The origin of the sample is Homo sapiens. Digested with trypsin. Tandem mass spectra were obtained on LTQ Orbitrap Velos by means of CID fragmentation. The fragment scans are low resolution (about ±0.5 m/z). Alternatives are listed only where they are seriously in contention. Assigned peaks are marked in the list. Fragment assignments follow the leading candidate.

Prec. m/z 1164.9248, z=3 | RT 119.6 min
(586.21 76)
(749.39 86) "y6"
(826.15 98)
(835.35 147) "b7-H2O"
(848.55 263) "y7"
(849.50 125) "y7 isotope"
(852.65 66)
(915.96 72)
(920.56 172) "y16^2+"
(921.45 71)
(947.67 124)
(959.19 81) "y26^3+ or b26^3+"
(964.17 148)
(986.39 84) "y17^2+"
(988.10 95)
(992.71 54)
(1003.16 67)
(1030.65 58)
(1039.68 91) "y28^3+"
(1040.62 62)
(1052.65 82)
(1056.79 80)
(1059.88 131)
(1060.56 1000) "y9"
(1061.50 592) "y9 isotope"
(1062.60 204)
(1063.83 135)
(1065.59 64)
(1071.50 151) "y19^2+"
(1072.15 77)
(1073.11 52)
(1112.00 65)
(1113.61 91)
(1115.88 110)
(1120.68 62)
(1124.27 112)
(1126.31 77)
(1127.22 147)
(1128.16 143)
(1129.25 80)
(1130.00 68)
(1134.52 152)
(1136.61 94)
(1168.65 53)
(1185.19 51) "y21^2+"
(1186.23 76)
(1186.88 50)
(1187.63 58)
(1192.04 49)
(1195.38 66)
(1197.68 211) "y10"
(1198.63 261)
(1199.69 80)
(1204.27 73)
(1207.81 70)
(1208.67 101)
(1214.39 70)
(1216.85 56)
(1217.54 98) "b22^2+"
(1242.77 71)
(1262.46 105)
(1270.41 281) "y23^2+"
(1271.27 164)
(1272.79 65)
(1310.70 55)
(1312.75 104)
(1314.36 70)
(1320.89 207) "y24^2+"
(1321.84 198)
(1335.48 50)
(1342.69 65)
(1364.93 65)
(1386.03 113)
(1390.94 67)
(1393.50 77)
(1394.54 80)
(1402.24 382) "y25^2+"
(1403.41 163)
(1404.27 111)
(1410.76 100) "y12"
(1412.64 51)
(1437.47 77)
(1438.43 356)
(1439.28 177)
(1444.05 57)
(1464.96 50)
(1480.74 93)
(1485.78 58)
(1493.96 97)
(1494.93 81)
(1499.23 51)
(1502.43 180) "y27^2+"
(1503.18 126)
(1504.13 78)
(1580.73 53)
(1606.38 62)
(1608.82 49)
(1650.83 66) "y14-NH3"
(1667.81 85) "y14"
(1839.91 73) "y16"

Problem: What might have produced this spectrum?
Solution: ESC(+57.02)LEAYTGIVQGLK(+4.03)GDQENVHPDVMLVQPR(+6.02)
Estimated confidence: secure, 99%

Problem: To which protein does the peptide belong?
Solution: Importin subunit beta-1 (KPNB1, Q14974), residues 763 to 793.

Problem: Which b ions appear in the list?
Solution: b22.

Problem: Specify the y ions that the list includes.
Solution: y6, y7, y9, y10, y12, y14, y16, y17, y19, y21, y23, y24, y25, y27 and y28.

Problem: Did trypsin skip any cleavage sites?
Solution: Missed sites: 0.